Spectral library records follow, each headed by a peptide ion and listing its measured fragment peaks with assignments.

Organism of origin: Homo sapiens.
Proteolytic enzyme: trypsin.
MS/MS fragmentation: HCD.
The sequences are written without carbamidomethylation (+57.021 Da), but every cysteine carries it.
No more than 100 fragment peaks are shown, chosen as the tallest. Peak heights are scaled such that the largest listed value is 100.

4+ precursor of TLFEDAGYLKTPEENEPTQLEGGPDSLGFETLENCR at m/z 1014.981
mz 101.072 intensity 8 "imm. Q"
mz 120.082 intensity 60 "imm. F"
mz 129.104 intensity 10
mz 133.129 intensity 6
mz 136.077 intensity 8 "imm. Y"
mz 173.130 intensity 7 "SL-CO internal"
mz 175.121 intensity 10 "y1"
mz 177.104 intensity 11
mz 187.146 intensity 38 "a2"
mz 201.125 intensity 6 "SL internal"
mz 202.083 intensity 7
mz 203.122 intensity 6
mz 213.089 intensity 17 "PD internal"
mz 215.141 intensity 28 "b2"
mz 243.135 intensity 7 "LE internal"
mz 244.094 intensity 7 "EN internal"
mz 249.125 intensity 6 "FE-CO internal"
mz 252.187 intensity 7
mz 270.112 intensity 8 "GPD internal"
mz 277.120 intensity 15 "FE internal"
mz 282.110 intensity 14 "PDS-H2O internal"
mz 300.122 intensity 11 "PDS internal"
mz 309.160 intensity 9 "PTQ-H2O internal"
mz 315.169 intensity 11
mz 327.133 intensity 7 "GGPD internal"
mz 327.170 intensity 15 "PTQ internal"
mz 335.152 intensity 14 "y2"
mz 339.133 intensity 6
mz 360.161 intensity 6
mz 362.210 intensity 8 "b3"
mz 392.149 intensity 7 "FED internal"
mz 440.253 intensity 6 "PTQL internal"
mz 444.210 intensity 7
mz 449.196 intensity 43 "y3"
mz 569.300 intensity 11 "PTQLE internal"
mz 578.239 intensity 69 "y4"
mz 599.232 intensity 10 "PEENE internal"
mz 606.278 intensity 6 "b5"
mz 659.309 intensity 8 "b6-H2O"
mz 677.320 intensity 9 "b6"
mz 691.324 intensity 41 "y5"
mz 693.439 intensity 6
mz 734.346 intensity 8 "b7"
mz 736.354 intensity 6
mz 769.359 intensity 14 "y13^2"
mz 792.373 intensity 70 "y6"
mz 798.372 intensity 7
mz 826.385 intensity 8 "y15^2"
mz 828.374 intensity 7
mz 840.518 intensity 7
mz 857.956 intensity 7
mz 858.464 intensity 9
mz 879.396 intensity 7 "b8-H2O"
mz 897.408 intensity 15 "b8"
mz 903.409 intensity 9 "y7-H2O"
mz 919.436 intensity 12 "b16^2"
mz 921.417 intensity 55 "y7"
mz 925.454 intensity 7
mz 931.484 intensity 7
mz 932.489 intensity 10
mz 949.464 intensity 7
mz 950.451 intensity 7
mz 964.452 intensity 6
mz 983.472 intensity 6
mz 987.594 intensity 9
mz 991.585 intensity 6
mz 1004.498 intensity 8
mz 1009.183 intensity 6
mz 1009.509 intensity 14
mz 1048.026 intensity 11
mz 1068.481 intensity 23 "y8"
mz 1082.520 intensity 6 "b19^2"
mz 1107.508 intensity 10 "y9-H2O"
mz 1110.557 intensity 8
mz 1111.531 intensity 8
mz 1116.617 intensity 8
mz 1120.621 intensity 6
mz 1121.557 intensity 6 "b10-NH3"
mz 1125.510 intensity 100 "y9"
mz 1138.580 intensity 7 "b10"
mz 1139.566 intensity 15
mz 1154.589 intensity 6
mz 1195.575 intensity 6
mz 1202.054 intensity 6
mz 1203.583 intensity 7 "b21^2"
mz 1238.595 intensity 16 "y10"
mz 1239.626 intensity 28 "b11"
mz 1261.097 intensity 7
mz 1325.616 intensity 8 "y11"
mz 1401.657 intensity 6 "b26-NH3^2"
mz 1430.772 intensity 6
mz 1537.690 intensity 7
mz 1538.725 intensity 7
mz 1594.743 intensity 6 "y14"
mz 1606.738 intensity 11
mz 1607.740 intensity 12
mz 1612.758 intensity 25
mz 1616.741 intensity 21
mz 1651.759 intensity 7 "y15"
mz 1837.869 intensity 16 "b16"
Reliability: 99%